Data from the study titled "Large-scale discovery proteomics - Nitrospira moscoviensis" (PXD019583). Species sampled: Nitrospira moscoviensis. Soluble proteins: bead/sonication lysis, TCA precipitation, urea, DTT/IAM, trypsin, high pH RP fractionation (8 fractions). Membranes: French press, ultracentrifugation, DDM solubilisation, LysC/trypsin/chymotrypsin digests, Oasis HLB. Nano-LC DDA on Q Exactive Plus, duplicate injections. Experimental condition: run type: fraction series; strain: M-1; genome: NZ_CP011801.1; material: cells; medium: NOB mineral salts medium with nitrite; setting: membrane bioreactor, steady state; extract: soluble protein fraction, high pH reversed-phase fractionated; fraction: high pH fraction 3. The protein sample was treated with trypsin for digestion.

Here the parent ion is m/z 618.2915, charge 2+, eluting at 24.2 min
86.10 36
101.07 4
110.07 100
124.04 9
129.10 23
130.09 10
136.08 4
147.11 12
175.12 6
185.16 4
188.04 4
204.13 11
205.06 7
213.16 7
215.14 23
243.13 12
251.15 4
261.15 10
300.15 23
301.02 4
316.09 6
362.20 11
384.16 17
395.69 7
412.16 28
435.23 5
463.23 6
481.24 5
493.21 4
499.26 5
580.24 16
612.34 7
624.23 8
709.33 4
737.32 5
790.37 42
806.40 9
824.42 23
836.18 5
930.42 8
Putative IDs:
* [-17.0265]-QYHPDLHTGGK (99%)
Elemental formula: C55H78N16O17
Intensity explained: 64%
Bond coverage: 8 of 10
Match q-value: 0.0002
Protein match: Chaperone protein DnaJ (dnaJ, A0A0K2GHP4)
Position in protein: 33-43
Organism: Nitrospira moscoviensis
Labelled peaks: 86.10 -> imm L/I | 101.07 -> imm Q | 110.07 -> imm H | 129.10 -> y1-H2O | 130.09 -> y1-NH3 | 136.08 -> imm Y | 147.11 -> y1 | 204.13 -> y2 | 251.15 -> LH internal | 261.15 -> y3 | 362.20 -> y4 | 384.16 -> a3 | 412.16 -> b3 | 463.23 -> HPDL internal | 481.24 -> y9++ | 499.26 -> y5 | 612.34 -> y6 | 624.23 -> b5 | 709.33 -> a6 | 737.32 -> b6 | 806.40 -> y8-H2O | 824.42 -> y8